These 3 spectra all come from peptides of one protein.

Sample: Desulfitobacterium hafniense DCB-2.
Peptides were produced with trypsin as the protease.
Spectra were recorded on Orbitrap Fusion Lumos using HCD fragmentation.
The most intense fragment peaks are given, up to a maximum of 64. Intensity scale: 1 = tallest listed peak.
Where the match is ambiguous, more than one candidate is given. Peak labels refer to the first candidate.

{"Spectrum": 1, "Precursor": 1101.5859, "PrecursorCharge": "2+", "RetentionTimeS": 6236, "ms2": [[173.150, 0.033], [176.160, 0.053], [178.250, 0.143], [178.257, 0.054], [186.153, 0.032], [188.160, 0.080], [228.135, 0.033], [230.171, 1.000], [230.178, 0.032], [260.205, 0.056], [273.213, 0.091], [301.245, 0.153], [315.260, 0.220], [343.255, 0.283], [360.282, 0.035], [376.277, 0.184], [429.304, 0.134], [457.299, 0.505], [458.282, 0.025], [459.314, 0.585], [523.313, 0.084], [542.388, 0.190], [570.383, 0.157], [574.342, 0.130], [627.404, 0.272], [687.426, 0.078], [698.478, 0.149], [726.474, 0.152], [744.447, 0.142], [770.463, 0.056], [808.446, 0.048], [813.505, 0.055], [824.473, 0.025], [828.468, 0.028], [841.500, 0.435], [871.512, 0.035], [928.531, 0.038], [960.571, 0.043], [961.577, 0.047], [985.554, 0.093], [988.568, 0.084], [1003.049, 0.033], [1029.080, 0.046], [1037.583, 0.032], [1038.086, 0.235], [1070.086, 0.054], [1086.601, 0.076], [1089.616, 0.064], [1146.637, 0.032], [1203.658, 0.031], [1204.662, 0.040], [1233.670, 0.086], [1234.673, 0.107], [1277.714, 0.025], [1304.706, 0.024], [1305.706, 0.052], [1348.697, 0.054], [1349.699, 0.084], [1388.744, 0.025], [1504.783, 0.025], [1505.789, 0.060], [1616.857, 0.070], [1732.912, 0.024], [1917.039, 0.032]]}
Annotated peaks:
376.277,y1
523.313,y2
343.255,b1
457.299,b2
570.383,b3
627.404,b4
726.474,b5
841.500,b6
988.568,b7
1089.616,b8
1146.637,b9
1203.658,b10
1304.706,b11
459.314,y2-CH4SO
574.342,y3-CH4SO
687.426,y4-CH4SO
824.473,b6-NH3
315.260,a1
429.304,a2
542.388,a3
698.478,a5
813.505,a6
960.571,a7
230.171,cleaved tag
961.577,a7 13C
1204.662,b10 13C
Top candidate: [+229.1629]-LNLGVDFTGGTM[+15.9949]LDM[+15.9949]K[+229.1629]
Chance of being right: 0.99

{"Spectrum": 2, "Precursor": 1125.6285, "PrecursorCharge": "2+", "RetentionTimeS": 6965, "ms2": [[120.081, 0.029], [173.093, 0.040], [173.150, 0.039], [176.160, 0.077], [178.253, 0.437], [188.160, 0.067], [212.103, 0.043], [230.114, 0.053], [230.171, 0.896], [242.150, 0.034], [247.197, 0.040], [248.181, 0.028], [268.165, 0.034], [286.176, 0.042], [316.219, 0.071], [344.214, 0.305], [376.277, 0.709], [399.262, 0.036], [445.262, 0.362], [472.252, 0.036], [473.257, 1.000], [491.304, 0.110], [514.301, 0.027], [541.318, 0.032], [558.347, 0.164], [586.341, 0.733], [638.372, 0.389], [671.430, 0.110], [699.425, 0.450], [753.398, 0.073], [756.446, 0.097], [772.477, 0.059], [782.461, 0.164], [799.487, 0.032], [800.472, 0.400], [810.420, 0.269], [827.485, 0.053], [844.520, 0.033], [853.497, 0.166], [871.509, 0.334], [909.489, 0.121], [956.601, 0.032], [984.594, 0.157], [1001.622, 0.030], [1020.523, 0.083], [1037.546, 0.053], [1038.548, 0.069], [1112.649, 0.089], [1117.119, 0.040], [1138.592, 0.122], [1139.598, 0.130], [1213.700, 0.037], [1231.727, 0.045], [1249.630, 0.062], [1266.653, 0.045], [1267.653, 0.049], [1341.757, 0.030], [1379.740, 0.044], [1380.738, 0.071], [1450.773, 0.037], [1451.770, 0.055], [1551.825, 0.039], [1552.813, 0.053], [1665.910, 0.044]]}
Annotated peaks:
376.277,y1
491.304,y2
638.372,y3
753.398,y4
810.420,y5
909.489,y6
1037.546,y7
1138.592,y8
1266.653,y9
1379.740,y10
1450.773,y11
1551.825,y12
344.214,b1
473.257,b2
586.341,b3
699.425,b4
800.472,b5
871.509,b6
984.594,b7
1112.649,b8
1213.700,b9
1341.757,b10
1020.523,y7-NH3
1249.630,y9-NH3
782.461,b5-H2O
853.497,b6-H2O
316.219,a1
445.262,a2
558.347,a3
671.430,a4
772.477,a5
956.601,a7
1117.119,precursor-NH3++
173.093,int. TA
212.103,int. QT-H2O
230.114,int. QT
242.150,int. LQ
268.165,int. LTA-H2O
286.176,int. LTA
399.262,int. LLTA
120.081,F immonium
230.171,cleaved tag
1139.598,y8 13C
1267.653,y9 13C
1380.738,y10 13C
1451.770,y11 13C
Top candidate: [+229.1629]-NELLTALQTQVGDFDK[+229.1629]
Chance of being right: 0.99

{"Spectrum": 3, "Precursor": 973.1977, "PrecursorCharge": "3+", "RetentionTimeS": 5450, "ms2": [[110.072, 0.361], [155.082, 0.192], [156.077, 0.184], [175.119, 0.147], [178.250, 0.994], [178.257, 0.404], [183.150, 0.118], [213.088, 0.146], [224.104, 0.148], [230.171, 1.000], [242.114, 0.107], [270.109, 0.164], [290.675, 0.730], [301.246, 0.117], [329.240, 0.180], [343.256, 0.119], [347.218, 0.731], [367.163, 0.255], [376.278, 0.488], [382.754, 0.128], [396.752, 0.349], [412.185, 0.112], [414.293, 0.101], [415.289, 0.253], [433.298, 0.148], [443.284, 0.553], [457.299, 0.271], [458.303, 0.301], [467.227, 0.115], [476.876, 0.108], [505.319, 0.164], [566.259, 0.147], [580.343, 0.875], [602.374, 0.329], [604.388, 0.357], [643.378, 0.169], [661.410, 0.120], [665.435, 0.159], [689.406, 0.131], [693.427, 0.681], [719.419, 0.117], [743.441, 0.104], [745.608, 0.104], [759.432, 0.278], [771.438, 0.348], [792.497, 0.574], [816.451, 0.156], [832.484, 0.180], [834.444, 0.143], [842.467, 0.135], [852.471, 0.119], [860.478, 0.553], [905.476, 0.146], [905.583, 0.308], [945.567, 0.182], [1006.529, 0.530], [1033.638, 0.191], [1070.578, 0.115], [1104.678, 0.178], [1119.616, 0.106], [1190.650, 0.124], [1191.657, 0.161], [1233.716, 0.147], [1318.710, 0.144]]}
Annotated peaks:
376.278,y1
505.319,y2
604.388,y3
719.419,y4
834.444,y5
905.476,y6
1006.529,y7
1119.616,y8
1190.650,y9
1318.710,y11
443.284,b3
580.343,b4
290.675,b4++
693.427,b5
347.218,b5++
792.497,b6
396.752,b6++
905.583,b7
1033.638,b8
1104.678,b9
1233.716,b10
415.289,a3
665.435,a5
155.082,int. PG
213.088,int. PD
270.109,int. GPD
367.163,int. PGPD
412.185,int. PDGAA
110.072,H immonium
230.171,cleaved tag
1191.657,y9 13C
Top candidate: [+229.1629]-GGVHLVLQAEPGPDGAAITADDVEK[+229.1629]
Chance of being right: 0.99

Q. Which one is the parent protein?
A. Multifunctional fusion protein (secD, B8FQU8).

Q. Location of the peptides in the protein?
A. GGVHLVLQAEPGPDGAAITADDVEK (42-66), LNLGVDFTGGTMLDMK (468-483), NELLTALQTQVGDFDK (529-544).

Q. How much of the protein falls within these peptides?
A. 57 of the 735 residues, or 8%.